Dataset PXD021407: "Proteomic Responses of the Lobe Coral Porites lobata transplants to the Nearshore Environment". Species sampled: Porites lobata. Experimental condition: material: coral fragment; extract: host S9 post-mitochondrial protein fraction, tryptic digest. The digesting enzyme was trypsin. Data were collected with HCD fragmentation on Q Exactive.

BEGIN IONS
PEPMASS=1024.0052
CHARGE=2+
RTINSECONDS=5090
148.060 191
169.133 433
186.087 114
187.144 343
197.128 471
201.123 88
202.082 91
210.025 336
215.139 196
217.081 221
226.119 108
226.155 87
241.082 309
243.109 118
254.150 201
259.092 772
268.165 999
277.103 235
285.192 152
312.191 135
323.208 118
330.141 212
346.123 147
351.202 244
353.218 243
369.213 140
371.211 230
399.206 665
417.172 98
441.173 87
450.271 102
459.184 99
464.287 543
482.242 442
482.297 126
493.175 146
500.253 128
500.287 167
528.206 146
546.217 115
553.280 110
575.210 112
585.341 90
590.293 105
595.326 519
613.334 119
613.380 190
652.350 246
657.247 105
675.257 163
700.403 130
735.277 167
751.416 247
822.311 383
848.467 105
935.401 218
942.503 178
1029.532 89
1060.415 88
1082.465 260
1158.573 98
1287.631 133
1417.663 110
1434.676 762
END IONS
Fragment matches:
* 148.06 = y1 +E
* 277.10 = y2 +E
* 493.18 = y4 +SE
* 735.28 = y7 +GGQ
* 822.31 = y8 +S
* 935.40 = y9 +L
* 1082.47 = y10 +F
* 1434.68 = y14
* 215.14 = b2 +TI
* 312.19 = b3 +P
* 482.30 = b5 +VA
* 613.33 = b6 +M
* 259.09 = y2-H2O
* 197.13 = b2-H2O
* 464.29 = b5-H2O
* 595.33 = b6-H2O
* 848.47 = b9-H2O
* 187.14 = a2
* 585.34 = a6
* 202.08 = internal SGG
* 243.11 = internal GGQ
* 254.15 = internal PGV
* 268.17 = internal PVA
* 330.14 = internal SGGQ
* 346.12 = internal SEE
* 353.22 = internal PGVV
* 399.21 = internal PVAM
* 500.29 = internal PGVVF
* 553.28 = internal PVAMPG
Match: TIPVAMPGVVFLSGGQSEEE - 0.99
Matched intensity: 60%
Cleavages seen: 11 of 19
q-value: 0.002
Organism: Porites lobata
Neutral mass: 2045.996 Da